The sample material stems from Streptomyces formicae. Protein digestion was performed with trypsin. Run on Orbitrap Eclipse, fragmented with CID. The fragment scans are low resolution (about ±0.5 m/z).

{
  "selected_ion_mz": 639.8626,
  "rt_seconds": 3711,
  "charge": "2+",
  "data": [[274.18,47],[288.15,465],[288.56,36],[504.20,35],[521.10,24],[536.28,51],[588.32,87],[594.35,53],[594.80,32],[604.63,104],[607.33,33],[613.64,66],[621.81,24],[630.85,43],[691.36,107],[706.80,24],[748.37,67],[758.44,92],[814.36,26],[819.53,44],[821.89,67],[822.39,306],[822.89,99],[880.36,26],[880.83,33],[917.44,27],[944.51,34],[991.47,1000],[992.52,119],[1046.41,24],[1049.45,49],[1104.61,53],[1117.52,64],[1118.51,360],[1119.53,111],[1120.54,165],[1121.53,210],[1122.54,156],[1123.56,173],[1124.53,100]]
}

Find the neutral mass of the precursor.
Neutral mass = 2 × (m/z − 1.00728) = 1277.711 Da.

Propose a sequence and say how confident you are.
[+304.2071]-C[+57.0215]AVLAGDLR (prob. 0.99)

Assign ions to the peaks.
288.15 y2 | 814.36 y8 | 536.28 b2 | 748.37 b4 | 819.53 b5 | 991.47 b7 | 1104.61 b8 | 607.33 a3 | 630.85 precursor-18(2+) | 992.52 b7 isotope

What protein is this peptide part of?
S-adenosyl methyltransferase (KY5_7425, A0A291QLU9), residues 124 to 132.

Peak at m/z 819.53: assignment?
The ion b5 gives the peak at m/z 819.53; it corresponds to the first 5 residues (CAVLA), charge 1+.